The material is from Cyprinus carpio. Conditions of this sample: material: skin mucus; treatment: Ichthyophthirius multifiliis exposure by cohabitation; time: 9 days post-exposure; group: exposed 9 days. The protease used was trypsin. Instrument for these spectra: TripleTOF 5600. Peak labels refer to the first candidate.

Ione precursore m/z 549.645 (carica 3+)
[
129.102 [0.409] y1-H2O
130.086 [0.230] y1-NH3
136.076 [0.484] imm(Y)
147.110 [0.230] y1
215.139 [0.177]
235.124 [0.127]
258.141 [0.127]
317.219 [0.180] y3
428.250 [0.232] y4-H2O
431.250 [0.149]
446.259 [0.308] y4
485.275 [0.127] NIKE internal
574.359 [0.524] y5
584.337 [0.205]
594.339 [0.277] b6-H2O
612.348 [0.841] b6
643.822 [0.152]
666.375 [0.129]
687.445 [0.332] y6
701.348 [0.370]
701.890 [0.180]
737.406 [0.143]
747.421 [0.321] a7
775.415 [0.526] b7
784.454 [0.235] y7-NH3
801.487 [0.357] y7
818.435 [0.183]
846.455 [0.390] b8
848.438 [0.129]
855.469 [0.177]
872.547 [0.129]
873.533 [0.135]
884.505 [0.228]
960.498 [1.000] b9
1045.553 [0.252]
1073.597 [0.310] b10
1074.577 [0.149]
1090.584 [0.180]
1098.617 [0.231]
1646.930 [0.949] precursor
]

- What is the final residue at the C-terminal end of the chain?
  Lysine, written K.

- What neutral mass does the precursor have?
  1645.913 Da, where the mass equals 3 times (m/z − 1.00728).

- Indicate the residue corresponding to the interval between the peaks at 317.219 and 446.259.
  The spacing comes out at 129.040. That corresponds to glutamate (E), residue mass 129.043.

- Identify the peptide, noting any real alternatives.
  1) LSRPASYANIKEAVK (99%)

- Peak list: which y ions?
  y1, y3, y4, y5, y6 and y7.

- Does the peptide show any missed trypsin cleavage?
  Yes, 1; the enzyme did not cut after K11.

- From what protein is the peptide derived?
  glyceraldehyde-3-phosphate dehydrogenase (phosphorylating) (LOC109087738, A0A9Q9Z0B7), residues 315 to 329; the same sequence is also encoded elsewhere (other genes: 14).